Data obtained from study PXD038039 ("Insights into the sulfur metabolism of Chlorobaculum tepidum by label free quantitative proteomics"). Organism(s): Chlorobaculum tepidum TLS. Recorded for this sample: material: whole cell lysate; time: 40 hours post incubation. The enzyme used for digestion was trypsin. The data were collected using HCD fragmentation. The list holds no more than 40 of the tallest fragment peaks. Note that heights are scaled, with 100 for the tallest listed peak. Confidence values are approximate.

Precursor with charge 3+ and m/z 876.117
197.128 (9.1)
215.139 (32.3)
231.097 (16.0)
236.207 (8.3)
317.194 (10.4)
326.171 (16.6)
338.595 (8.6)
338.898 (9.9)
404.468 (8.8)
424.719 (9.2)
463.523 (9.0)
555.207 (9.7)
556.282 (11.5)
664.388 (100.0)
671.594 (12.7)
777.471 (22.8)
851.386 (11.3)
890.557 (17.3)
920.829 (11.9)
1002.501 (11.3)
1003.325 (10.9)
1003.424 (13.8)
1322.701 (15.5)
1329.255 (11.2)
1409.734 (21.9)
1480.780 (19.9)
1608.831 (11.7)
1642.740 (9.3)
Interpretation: ELTEEGVIFQASSDTEIIPHLAAR
Reliability: 0.90
PTMs: none
Elemental formula: C115H184N30O40
Backbone bonds with an ion: 8 of 23
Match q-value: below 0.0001
Species: Chlorobaculum tepidum
Labelled peaks:
  215.14 a2
  231.10 internal TE
  317.19 y3
  326.17 b3-18
  664.39 y6
  777.47 y7
  890.56 y8
  1322.70 y12
  1409.73 y13
  1480.78 y14
  1608.83 y15